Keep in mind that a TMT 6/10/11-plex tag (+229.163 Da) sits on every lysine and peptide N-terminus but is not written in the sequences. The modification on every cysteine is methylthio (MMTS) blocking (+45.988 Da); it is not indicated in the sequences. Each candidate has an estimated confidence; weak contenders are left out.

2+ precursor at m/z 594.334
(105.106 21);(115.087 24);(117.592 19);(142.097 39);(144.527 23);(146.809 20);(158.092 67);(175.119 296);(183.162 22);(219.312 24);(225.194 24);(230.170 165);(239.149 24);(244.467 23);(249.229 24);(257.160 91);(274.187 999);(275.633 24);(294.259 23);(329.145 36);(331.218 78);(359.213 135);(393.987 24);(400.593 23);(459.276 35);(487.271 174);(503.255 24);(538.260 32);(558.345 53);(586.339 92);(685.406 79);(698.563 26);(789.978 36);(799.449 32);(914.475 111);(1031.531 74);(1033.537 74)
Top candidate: EQVVGGDVR
Posterior probability: 99%
Modified residues: only the fixed ones | Monoisotopic mass: 1186.6509 Da | Bond coverage: 7 of 8 | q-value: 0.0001 | Taxon: Oryctolagus cuniculus
Peak identities:
(105.106 21) [unassigned];(115.087 24) [unassigned];(117.592 19) [unassigned];(142.097 39) [unassigned];(144.527 23) [unassigned];(146.809 20) [unassigned];(158.092 67) [y1-NH3];(175.119 296) [y1];(183.162 22) [unassigned];(219.312 24) [unassigned];(225.194 24) [unassigned];(230.170 165) [tag ion];(239.149 24) [unassigned];(244.467 23) [unassigned];(249.229 24) [unassigned];(257.160 91) [y2-NH3];(274.187 999) [y2];(275.633 24) [unassigned];(294.259 23) [unassigned];(329.145 36) [int. VGGD];(331.218 78) [a1];(359.213 135) [b1];(393.987 24) [unassigned];(400.593 23) [unassigned];(459.276 35) [a2];(487.271 174) [b2];(503.255 24) [y5];(538.260 32) [unassigned];(558.345 53) [a3];(586.339 92) [b3];(685.406 79) [b4];(698.563 26) [unassigned];(789.978 36) [unassigned];(799.449 32) [b6];(914.475 111) [b7];(1031.531 74) [unassigned];(1033.537 74) [unassigned]

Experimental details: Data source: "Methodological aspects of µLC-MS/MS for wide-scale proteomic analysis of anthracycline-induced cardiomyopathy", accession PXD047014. The sample under study is from Oryctolagus cuniculus. Recorded for this sample: strain: New Zealand White; material: left ventricular myocardium; tmt channels: daunorubicin-treated and saline control, 3 animals each. Proteins were cut into peptides with trypsin. These are HCD spectra acquired on Q Exactive.